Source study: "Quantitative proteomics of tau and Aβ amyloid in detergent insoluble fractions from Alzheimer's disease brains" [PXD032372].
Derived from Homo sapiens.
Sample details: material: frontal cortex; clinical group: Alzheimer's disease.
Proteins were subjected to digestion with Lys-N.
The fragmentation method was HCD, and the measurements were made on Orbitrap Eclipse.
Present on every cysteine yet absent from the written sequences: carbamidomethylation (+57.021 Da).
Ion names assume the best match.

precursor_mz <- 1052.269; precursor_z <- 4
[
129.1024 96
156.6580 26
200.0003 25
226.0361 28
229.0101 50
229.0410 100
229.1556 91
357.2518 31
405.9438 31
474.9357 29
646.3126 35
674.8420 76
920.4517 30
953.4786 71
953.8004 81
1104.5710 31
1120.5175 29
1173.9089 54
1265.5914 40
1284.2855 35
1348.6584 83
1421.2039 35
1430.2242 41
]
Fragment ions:
229.1556  y2
357.2518  y3
674.8420  y11++
920.4517  b25+++
953.4786  b26+++
1104.5710  y9
1120.5175  b20-NH3++
1265.5914  b23++
1348.6584  y11
1421.2039  b26-NH3++
Peptide: KFSPDLWGVSVCTVDGQRHSTGDTKVPFCLQSCVKPL (confidence 0.60) / something unlisted (confidence 0.40)
Neutral mass: 4205.047 Da